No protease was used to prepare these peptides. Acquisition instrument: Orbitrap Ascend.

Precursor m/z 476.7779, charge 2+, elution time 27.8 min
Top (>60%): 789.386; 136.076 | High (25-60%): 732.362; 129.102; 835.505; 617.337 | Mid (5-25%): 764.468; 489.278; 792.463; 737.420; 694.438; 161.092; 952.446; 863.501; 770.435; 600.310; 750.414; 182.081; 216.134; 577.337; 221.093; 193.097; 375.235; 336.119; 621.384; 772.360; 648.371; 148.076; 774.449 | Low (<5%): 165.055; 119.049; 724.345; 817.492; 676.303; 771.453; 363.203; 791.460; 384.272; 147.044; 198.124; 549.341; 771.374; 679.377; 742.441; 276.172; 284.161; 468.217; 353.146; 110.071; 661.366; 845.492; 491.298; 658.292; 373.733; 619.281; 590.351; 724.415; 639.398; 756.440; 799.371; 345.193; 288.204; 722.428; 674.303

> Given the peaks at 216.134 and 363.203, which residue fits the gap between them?
The difference is 147.069, which corresponds to phenylalanine (F), residue mass 147.068.

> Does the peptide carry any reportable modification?
No modification to report.

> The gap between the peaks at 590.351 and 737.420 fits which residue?
The two peaks differ by 147.069; this matches phenylalanine (F), residue mass 147.068.

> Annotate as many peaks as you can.
161.09: y2, 590.35: y6, 737.42: y7, 216.13: b2, 363.20: b3, 491.30: b4, 679.38: b6, 792.46: b7, 863.50: b8, 198.12: b2-H2O, 345.19: b3-H2O, 661.37: b6-H2O, 774.45: b7-H2O, 845.49: b8-H2O, 764.47: a7, 835.51: a8

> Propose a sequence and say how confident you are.
SKFKSTIAA, probability 99%
Another precursor seems to contribute: VKRPASMY, 2+, precursor 476.26. Ions: 182.08: y1, 384.27: b3, 639.40: b6, 724.35: y6, 770.44: b7